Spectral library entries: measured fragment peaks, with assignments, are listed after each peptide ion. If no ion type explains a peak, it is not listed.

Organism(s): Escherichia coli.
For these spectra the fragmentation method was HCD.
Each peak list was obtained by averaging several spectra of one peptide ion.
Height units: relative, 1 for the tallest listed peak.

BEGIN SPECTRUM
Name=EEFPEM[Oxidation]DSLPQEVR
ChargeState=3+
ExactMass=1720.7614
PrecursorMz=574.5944
mass              RelativeIntensity Ion
-----------------------------------------------------
241.082           0.18              b2-H2O
259.092           0.56              b2
274.188           0.23              y2
406.159           0.07              b3
614.245           0.07              b5-H2O
628.341           1.00              y5
741.424           0.06              y6
828.457           0.53              y7
943.482           0.38              y8
END SPECTRUM
Match confidence: fairly high

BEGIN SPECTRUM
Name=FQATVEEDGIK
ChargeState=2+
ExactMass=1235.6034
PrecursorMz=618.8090
mass              RelativeIntensity Ion
-----------------------------------------------------
120.081           1.00              immonium F
129.103           0.16              y1-H2O
130.087           0.11              y1-NH3
143.118           0.21              int. GI-CO
147.113           0.19              y1
171.113           0.19              int. GI
201.124           0.12              int. TV
229.117           0.13              int. VE
254.149           0.13              int. ATV-H2O
259.108           0.14              b2-NH3
272.161           0.10              int. ATV
276.135           0.30              b2
317.219           0.17              y3
432.246           0.10              y4
561.289           0.10              y5
690.339           0.11              y6
789.400           0.08              y7
890.450           0.14              y8
943.476           0.06              y9-H2O
961.485           0.31              y9
END SPECTRUM
Match confidence: high

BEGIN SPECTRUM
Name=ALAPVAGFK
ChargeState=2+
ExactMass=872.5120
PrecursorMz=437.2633
mass              RelativeIntensity Ion
-----------------------------------------------------
120.081           0.23              immonium F
129.103           0.25              y1-H2O
130.087           0.16              y1-NH3
141.102           0.07              int. AP-CO
147.113           0.18              y1
157.134           1.00              a2
169.098           0.10              int. AP
169.134           0.25              int. PV-CO
171.112           0.09              int. VA
185.129           0.67              b2
197.129           0.14              int. PV
294.180           0.09              y2
309.684           0.27              y6(2+)
325.188           0.13              int. PVAG
339.201           0.07              int. APVA
351.202           0.24              y3
422.239           0.41              y4
521.308           0.13              y5
618.363           0.43              y6
689.398           0.38              y7
END SPECTRUM
Match confidence: high